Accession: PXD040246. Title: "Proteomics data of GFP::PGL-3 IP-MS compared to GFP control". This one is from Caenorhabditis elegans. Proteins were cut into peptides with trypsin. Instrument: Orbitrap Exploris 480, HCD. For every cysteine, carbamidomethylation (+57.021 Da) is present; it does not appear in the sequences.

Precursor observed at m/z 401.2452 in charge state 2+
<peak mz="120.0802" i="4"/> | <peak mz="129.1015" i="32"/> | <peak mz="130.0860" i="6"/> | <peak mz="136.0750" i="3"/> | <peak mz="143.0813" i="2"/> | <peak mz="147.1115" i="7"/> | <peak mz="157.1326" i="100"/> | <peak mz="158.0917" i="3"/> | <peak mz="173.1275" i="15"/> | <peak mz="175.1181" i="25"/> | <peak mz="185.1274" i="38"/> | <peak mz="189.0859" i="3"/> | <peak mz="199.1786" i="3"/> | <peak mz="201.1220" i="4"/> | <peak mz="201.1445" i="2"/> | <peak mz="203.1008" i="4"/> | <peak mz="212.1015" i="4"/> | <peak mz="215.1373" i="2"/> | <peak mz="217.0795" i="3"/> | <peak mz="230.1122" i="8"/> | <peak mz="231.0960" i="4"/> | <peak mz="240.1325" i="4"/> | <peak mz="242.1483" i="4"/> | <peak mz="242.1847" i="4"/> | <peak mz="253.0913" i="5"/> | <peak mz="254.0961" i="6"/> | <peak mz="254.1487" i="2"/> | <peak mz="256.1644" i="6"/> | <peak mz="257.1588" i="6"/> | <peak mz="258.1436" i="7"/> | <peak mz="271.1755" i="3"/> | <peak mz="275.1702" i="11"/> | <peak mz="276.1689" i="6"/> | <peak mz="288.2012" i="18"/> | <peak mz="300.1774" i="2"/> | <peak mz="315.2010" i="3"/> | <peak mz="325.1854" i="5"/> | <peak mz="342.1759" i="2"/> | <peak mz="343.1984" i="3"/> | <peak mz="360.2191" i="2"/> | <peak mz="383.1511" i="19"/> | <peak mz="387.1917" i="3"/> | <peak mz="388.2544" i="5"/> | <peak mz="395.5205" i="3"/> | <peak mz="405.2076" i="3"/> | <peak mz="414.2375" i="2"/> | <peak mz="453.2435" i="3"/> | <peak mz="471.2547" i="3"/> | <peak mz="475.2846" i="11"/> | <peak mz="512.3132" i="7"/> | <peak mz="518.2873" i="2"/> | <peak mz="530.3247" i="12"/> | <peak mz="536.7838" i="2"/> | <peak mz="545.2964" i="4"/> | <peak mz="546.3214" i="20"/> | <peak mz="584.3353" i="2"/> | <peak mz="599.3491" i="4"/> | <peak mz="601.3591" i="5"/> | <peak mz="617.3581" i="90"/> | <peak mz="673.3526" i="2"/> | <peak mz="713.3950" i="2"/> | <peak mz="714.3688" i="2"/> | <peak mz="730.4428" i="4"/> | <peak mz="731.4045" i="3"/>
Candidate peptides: {"ALAASLQK": "99%"}
Bonds covered: 7 of 7
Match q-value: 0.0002
Protein match: Dynein heavy chain, cytoplasmic (dhc-1, Q19020)
Order not fixed by the main ion series: none
Fragment matches:
<peak mz="120.0802" i="4"/> = ? | <peak mz="129.1015" i="32"/> = y1-H2O | <peak mz="130.0860" i="6"/> = y1-NH3 | <peak mz="136.0750" i="3"/> = ? | <peak mz="143.0813" i="2"/> = int(AA) | <peak mz="147.1115" i="7"/> = y1 | <peak mz="157.1326" i="100"/> = a2 | <peak mz="158.0917" i="3"/> = ? | <peak mz="173.1275" i="15"/> = int(SL-CO) | <peak mz="175.1181" i="25"/> = ? | <peak mz="185.1274" i="38"/> = b2 | <peak mz="189.0859" i="3"/> = ? | <peak mz="199.1786" i="3"/> = ? | <peak mz="201.1220" i="4"/> = int(SL) | <peak mz="201.1445" i="2"/> = ? | <peak mz="203.1008" i="4"/> = ? | <peak mz="212.1015" i="4"/> = int(AAS-H2O) | <peak mz="215.1373" i="2"/> = ? | <peak mz="217.0795" i="3"/> = ? | <peak mz="230.1122" i="8"/> = int(AAS) | <peak mz="231.0960" i="4"/> = ? | <peak mz="240.1325" i="4"/> = ? | <peak mz="242.1483" i="4"/> = int(LQ) | <peak mz="242.1847" i="4"/> = ? | <peak mz="253.0913" i="5"/> = ? | <peak mz="254.0961" i="6"/> = ? | <peak mz="254.1487" i="2"/> = ? | <peak mz="256.1644" i="6"/> = b3 | <peak mz="257.1588" i="6"/> = y2-H2O | <peak mz="258.1436" i="7"/> = y2-NH3 | <peak mz="271.1755" i="3"/> = ? | <peak mz="275.1702" i="11"/> = y2 | <peak mz="276.1689" i="6"/> = ? | <peak mz="288.2012" i="18"/> = ? | <peak mz="300.1774" i="2"/> = y6-H2O^2 | <peak mz="315.2010" i="3"/> = ? | <peak mz="325.1854" i="5"/> = ? | <peak mz="342.1759" i="2"/> = ? | <peak mz="343.1984" i="3"/> = int(LAAS) | <peak mz="360.2191" i="2"/> = ? | <peak mz="383.1511" i="19"/> = ? | <peak mz="387.1917" i="3"/> = ? | <peak mz="388.2544" i="5"/> = y3 | <peak mz="395.5205" i="3"/> = ? | <peak mz="405.2076" i="3"/> = ? | <peak mz="414.2375" i="2"/> = ? | <peak mz="453.2435" i="3"/> = ? | <peak mz="471.2547" i="3"/> = ? | <peak mz="475.2846" i="11"/> = y4 | <peak mz="512.3132" i="7"/> = ? | <peak mz="518.2873" i="2"/> = ? | <peak mz="530.3247" i="12"/> = ? | <peak mz="536.7838" i="2"/> = ? | <peak mz="545.2964" i="4"/> = ? | <peak mz="546.3214" i="20"/> = y5 | <peak mz="584.3353" i="2"/> = ? | <peak mz="599.3491" i="4"/> = y6-H2O | <peak mz="601.3591" i="5"/> = ? | <peak mz="617.3581" i="90"/> = y6 | <peak mz="673.3526" i="2"/> = ? | <peak mz="713.3950" i="2"/> = ? | <peak mz="714.3688" i="2"/> = ? | <peak mz="730.4428" i="4"/> = y7 | <peak mz="731.4045" i="3"/> = ?